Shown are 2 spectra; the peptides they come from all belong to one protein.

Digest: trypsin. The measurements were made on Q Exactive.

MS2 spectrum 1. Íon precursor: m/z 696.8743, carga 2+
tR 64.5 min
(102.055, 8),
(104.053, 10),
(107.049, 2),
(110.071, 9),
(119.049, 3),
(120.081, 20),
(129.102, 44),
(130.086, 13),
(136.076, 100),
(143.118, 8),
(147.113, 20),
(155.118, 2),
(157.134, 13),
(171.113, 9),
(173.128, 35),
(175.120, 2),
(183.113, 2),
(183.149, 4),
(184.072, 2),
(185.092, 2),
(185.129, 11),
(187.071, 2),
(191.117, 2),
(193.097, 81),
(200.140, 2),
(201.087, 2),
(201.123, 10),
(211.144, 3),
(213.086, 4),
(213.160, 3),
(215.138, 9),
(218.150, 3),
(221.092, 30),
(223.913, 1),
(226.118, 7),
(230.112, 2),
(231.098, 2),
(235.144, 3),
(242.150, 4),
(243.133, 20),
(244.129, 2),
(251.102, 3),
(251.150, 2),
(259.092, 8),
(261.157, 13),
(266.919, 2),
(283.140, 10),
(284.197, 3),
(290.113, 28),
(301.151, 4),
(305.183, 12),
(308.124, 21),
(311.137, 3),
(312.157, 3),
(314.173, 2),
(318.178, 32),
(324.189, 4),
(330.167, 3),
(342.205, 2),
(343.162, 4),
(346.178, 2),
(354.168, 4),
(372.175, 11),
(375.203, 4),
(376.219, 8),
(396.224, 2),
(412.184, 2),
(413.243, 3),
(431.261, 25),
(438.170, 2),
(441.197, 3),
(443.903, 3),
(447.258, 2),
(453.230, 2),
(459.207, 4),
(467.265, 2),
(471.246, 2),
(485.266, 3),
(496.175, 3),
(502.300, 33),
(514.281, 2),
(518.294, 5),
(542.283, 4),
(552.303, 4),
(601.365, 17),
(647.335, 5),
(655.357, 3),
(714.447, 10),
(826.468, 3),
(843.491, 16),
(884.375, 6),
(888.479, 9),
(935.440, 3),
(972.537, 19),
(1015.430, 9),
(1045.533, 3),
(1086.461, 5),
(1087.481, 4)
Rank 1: GYSLEELVALGNK (firm, 99%)
Assigned peaks: [(102.06, "imm. E"), (129.10, "y1-H2O+"), (130.09, "y1-NH3+"), (136.08, "imm. Y"), (147.11, "y1+"), (157.13, "int(AL-CO)"), (173.13, "int(SL-CO)"), (183.11, "int(SL-H2O)"), (185.13, "int(AL)"), (193.10, "a2+"), (201.12, "int(SL)"), (213.16, "int(LV)"), (215.14, "int(LE-CO)"), (221.09, "b2+"), (231.10, "int(EE-CO)"), (242.15, "int(ALG)"), (243.13, "int(LE)"), (244.13, "y2-NH3+"), (251.10, "int(YS)"), (259.09, "int(EE)"), (261.16, "y2+"), (284.20, "int(LVA)"), (290.11, "b3-H2O+"), (301.15, "y3-NH3+"), (308.12, "b3+"), (312.16, "int(SLE-H2O)"), (318.18, "y3+"), (324.19, "int(ELV-H2O)"), (330.17, "int(SLE)"), (342.21, "int(ELV)"), (354.17, "int(LEE-H2O)"), (372.18, "int(LEE)"), (413.24, "y8-H2O++"), (431.26, "y4+"), (459.21, "int(SLEE)"), (471.25, "int(EELV)"), (502.30, "y5+"), (601.37, "y6+"), (714.45, "y7+"), (826.47, "y8-NH3+"), (843.49, "y8+"), (972.54, "y9+")]
Likely also present: GIFAHNDEMALGAIEAAASAK (3+), giving b2+ 171.11, y2+ 218.15, y3+ 305.18, y4+ 376.22, y5+ 447.26, y6+ 518.29, y7+ 647.34, y10+ 888.48, b9+ 1015.43, b10+ 1086.46

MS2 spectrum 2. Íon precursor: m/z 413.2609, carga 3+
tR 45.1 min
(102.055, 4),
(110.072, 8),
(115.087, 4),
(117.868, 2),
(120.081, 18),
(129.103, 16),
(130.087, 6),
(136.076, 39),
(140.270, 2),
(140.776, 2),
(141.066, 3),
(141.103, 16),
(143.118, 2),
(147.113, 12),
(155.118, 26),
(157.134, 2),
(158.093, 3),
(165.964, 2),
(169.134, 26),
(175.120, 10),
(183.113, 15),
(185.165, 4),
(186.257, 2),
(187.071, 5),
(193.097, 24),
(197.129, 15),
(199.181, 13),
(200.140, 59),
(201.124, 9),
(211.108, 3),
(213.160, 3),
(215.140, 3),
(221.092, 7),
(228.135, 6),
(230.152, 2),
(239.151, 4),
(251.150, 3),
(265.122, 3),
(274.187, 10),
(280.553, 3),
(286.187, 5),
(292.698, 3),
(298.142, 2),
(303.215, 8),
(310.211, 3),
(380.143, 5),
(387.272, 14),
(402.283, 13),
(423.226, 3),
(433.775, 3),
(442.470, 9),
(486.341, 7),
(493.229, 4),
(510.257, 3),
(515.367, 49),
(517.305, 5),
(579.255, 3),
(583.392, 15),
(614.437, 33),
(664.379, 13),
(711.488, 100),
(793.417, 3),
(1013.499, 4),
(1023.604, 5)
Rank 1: NIADLPVIVRK (firm, 99%)
Assigned peaks: [(129.10, "y1-H2O+"), (130.09, "y1-NH3+"), (147.11, "y1+"), (169.13, "int(PV-CO)"), (185.17, "int(VI-CO)"), (187.07, "int(AD)"), (197.13, "int(PV)"), (200.14, "a2+"), (211.11, "b2-NH3+"), (213.16, "int(VI)"), (228.14, "b2+"), (286.19, "y2-NH3+"), (303.22, "y2+"), (310.21, "int(LPV)"), (402.28, "y3+"), (510.26, "b5-NH3+"), (515.37, "y4+"), (614.44, "y5+"), (711.49, "y6+")]

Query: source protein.
Dihydroxyacetone kinase subunit DhaK (dhaK, A0A0B7H1D8, Treponema phagedenis).

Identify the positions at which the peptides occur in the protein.
NIADLPVIVRK (29-39), GYSLEELVALGNK (166-178).

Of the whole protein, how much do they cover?
Of 330 residues, they cover 24 (7%).